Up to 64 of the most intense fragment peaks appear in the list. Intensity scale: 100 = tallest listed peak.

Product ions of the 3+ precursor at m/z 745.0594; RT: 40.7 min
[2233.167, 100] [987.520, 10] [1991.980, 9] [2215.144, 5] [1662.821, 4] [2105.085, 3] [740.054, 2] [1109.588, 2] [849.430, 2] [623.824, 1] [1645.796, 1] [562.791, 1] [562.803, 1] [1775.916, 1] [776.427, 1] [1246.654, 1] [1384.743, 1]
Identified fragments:
776.427: y8
987.520: y10
562.791: y11 2+
1384.743: y13
1662.821: y15
1775.916: y16
1991.980: y18
2105.085: y19
849.430: b7
1109.588: b9
1246.654: b10
623.824: b10 2+
1645.796: y15-NH3
2233.167: parent
Best hit: KISELYDFIHPNASATATVR (90%)
Monoisotopic mass: 2232.1539 Da | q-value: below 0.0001

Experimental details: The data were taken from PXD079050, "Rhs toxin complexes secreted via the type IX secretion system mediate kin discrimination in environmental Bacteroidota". Organism of origin: Chryseobacterium nematophagum. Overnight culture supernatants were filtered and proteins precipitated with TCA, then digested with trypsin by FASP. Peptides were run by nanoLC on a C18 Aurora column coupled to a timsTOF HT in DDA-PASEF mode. Experimental condition: material: culture supernatant (secreted proteins); genotype: wild type; time: overnight culture; extract: TCA precipitation. Digestion of the proteins employed trypsin. Tandem mass spectra were obtained on timsTOF HT.